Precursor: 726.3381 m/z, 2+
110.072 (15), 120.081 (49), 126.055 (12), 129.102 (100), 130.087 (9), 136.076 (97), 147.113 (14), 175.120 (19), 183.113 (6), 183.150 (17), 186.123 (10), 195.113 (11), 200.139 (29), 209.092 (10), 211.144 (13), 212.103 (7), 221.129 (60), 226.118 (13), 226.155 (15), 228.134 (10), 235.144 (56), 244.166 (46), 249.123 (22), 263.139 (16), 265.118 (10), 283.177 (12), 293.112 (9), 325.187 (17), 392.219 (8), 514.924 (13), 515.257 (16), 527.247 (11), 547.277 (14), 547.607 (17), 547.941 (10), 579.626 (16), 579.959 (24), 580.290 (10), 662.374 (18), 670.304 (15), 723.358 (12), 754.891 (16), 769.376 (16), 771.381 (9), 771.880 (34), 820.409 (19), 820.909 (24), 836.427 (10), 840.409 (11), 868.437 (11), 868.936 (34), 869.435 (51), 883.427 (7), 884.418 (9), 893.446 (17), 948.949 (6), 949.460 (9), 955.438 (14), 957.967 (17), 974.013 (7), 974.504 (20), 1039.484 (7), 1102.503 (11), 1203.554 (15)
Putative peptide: TFTFDAVYDASSK, 99%
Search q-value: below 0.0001 | Order not shown by the fragments: T1-F2, Y8-D9, A10-S12
Identified fragments:
147.11	y1
392.22	y4
670.30	y6
769.38	y7
840.41	y8
955.44	y9
1102.50	y10
1203.55	y11
249.12	b2
129.10	y1-H2O
130.09	y1-NH3
221.13	a2
120.08	imm. F
136.08	imm. Y

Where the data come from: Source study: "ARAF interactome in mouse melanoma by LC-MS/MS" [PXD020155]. Species sampled: Mus musculus. Experimental condition: strain: NRAS-mutated mouse melanoma cells; material: cultured melanoma cells; medium: HAM F-12 with 10% fetal bovine serum; extract: anti-ARAF immunoprecipitation, on-bead tryptic digest. Proteins were subjected to digestion with trypsin. Fragment spectra were generated by HCD and measured on Q Exactive HF-X.